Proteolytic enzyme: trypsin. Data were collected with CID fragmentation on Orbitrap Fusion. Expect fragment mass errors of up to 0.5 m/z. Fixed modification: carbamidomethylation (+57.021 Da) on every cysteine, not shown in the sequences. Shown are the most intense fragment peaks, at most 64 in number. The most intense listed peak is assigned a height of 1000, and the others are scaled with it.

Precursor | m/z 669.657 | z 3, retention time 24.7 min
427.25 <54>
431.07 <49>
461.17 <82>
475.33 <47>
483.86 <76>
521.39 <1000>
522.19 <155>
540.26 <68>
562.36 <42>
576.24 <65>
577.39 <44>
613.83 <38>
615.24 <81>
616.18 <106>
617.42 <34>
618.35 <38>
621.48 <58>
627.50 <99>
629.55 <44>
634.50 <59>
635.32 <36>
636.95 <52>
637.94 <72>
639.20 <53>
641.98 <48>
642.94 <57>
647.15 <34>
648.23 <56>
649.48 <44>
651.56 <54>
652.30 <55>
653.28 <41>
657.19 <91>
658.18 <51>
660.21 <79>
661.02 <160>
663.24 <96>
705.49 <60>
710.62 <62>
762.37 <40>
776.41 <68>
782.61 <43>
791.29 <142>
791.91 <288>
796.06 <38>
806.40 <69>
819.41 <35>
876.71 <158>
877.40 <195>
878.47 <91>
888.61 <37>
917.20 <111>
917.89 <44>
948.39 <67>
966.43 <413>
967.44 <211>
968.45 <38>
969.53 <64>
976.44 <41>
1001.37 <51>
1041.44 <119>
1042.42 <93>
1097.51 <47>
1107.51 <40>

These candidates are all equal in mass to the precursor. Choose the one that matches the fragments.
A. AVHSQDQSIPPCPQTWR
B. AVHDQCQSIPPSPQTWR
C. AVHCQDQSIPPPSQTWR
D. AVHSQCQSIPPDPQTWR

It's A: AVHSQDQSIPPCPQTWR.

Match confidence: very high
Fragment matches: {"y8 2+": 521.39, "b12 2+": 661.02, "b16 2+": 917.20, "b9": 966.43, "b9 isotope": 967.44, "y8": 1041.44, "y8 isotope": 1042.42}